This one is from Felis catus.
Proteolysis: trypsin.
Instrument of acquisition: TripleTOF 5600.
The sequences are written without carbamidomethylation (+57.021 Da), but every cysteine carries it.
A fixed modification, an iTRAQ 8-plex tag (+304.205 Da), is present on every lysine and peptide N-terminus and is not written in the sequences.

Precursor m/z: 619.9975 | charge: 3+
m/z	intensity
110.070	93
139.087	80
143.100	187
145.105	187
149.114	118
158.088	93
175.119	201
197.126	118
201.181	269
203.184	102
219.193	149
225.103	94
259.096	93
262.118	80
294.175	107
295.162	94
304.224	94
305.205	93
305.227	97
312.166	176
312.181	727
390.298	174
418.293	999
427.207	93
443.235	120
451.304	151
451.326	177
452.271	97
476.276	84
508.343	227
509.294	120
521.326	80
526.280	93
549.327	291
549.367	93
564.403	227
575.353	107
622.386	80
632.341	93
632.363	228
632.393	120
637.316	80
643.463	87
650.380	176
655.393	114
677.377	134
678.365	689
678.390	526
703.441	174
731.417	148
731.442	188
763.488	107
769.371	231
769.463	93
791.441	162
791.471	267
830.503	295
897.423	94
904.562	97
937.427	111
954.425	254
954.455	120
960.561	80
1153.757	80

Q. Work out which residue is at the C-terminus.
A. Arginine, R.

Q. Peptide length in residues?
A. Residue count: 13.

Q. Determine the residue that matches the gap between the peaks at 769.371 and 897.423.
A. Observed difference: 128.052. Matching residue: glutamine (Q). Residue mass: 128.059.

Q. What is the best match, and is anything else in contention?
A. IMELLGQNEVDHR
Probability: 99%

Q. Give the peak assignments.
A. 110.070 [imm. H]; 175.119 [y_1]; 312.181 [y_2]; 390.298 [a_1]; 418.293 [b_1]; 427.207 [y_3]; 526.280 [y_4]; 549.327 [b_2]; 637.316 [y_5-H2O]; 650.380 [a_3]; 678.390 [b_3]; 769.371 [y_6]; 791.471 [b_4]; 897.423 [y_7]; 904.562 [b_5]; 937.427 [y_8-NH3]; 954.425 [y_8]